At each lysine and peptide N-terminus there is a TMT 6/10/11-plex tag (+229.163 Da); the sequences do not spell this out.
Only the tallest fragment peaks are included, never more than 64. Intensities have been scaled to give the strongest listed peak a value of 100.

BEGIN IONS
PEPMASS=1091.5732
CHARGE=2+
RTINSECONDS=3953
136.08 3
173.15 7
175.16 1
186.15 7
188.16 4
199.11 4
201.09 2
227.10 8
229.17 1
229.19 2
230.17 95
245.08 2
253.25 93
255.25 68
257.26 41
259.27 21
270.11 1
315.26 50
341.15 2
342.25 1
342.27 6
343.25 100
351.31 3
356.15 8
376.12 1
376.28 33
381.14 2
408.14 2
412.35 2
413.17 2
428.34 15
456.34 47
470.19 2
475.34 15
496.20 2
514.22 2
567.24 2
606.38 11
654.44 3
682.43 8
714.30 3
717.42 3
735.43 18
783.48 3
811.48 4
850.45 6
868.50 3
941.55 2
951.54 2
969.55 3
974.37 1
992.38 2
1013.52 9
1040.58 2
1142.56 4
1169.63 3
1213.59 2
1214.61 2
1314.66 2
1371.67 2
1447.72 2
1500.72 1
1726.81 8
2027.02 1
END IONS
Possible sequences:
1. LLPEEGTAEYDEMVK (0.99)
PTMs: only the fixed ones
Calculated mass: 2181.1281 Da
Error: +1.7 ppm
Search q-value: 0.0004
Peak assignments: b1 343.25 | cleaved tag 230.17 | a1 315.26 | b2 456.34 | y1 376.28 | y4 735.43 | a2 428.34 | y2 475.34 | y3 606.38 | y6 1013.52 | int. PE 227.10 | y13 1726.81 | int. PEE 356.15 | b4 682.43 | y5 850.45 | int. PE-CO 199.11 | b5 811.48 | y7 1142.56 | y4-H2O 717.42 | b6 868.50 | b9 1169.63 | b7 969.55 | a5 783.48 | a4 654.44 | imm. Y 136.08 | int. EYD 408.14 | b11 1447.72 | b7-H2O 951.54 | int. PEEG 413.17 | int. DE 245.08 | y8 isotope 1214.61 | a7 941.55 | int. PEEGT 514.22 | y10 1371.67 | y8 1213.59 | int. AE 201.09 | b8 1040.58 | int. DEM 376.12 | y11 1500.72

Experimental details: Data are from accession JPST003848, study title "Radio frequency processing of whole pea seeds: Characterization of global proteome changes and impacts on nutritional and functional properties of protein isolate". Source organism: Lathyrus oleraceus subsp. oleraceus. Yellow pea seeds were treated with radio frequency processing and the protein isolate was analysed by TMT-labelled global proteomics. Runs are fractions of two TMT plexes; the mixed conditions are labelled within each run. Protein digestion was performed with trypsin. Tandem mass spectra were obtained on Q Exactive.